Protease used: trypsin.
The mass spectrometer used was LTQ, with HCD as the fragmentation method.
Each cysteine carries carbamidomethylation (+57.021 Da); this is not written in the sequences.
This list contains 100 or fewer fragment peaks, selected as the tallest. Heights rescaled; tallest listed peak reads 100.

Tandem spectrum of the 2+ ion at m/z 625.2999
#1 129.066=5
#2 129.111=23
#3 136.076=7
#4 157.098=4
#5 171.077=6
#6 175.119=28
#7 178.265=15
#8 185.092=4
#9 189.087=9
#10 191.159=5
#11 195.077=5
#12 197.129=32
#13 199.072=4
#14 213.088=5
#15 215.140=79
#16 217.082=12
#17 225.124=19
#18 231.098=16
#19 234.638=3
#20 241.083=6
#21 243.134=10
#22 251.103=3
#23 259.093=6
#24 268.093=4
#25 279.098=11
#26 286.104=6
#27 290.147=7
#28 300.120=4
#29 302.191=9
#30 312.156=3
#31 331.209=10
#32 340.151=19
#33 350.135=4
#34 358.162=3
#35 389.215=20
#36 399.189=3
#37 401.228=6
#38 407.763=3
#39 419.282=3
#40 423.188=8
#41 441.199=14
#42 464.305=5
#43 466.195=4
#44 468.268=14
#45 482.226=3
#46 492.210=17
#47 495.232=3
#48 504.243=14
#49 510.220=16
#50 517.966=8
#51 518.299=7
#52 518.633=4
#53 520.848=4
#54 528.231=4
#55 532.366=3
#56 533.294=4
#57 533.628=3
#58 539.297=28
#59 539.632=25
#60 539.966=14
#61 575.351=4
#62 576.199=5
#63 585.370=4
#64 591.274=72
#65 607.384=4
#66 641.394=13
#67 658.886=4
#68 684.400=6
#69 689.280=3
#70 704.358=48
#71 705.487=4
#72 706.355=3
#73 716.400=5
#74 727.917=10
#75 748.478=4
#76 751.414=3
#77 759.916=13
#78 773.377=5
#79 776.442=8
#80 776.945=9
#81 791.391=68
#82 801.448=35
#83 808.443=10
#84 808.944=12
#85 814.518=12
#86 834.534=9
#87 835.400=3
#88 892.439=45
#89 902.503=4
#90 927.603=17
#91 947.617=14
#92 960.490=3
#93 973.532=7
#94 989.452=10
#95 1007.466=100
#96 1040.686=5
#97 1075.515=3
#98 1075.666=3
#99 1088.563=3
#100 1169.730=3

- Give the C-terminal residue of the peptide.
  R = arginine.

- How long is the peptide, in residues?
  The peptide has 11 residues.

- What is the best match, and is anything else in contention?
  - EIDTSLSDVDR, 0.99

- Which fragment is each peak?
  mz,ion
175.119,y1+ +R
290.147,y2+ +D
389.215,y3+ +V
504.243,y4+ +D
591.274,y5+ +S
704.358,y6+ +L
791.391,y7+ +S
892.439,y8+ +T
1007.466,y9+ +D
243.134,b2+ +EI
358.162,b3+ +D
773.377,y7-H2O+
989.452,y9-H2O+
495.232,y9-H2O++
225.124,b2-H2O+
340.151,b3-H2O+
441.199,b4-H2O+
528.231,b5-H2O+
215.140,a2+
171.077,internal TS-H2O
189.087,internal TS
199.072,internal DT-H2O
217.082,internal DT

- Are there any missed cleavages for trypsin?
  Count: 0.

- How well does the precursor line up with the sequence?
  We calculate m/z 625.2990, so the error is +1.5 ppm.

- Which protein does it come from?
  Hypothetical conserved protein (RHE_CH02340, Q2K7R6), residues 1646 to 1656.

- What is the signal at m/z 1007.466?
  The ion y9+ accounts for m/z 1007.466: the last 9 residues (DTSLSDVDR), charge 1+.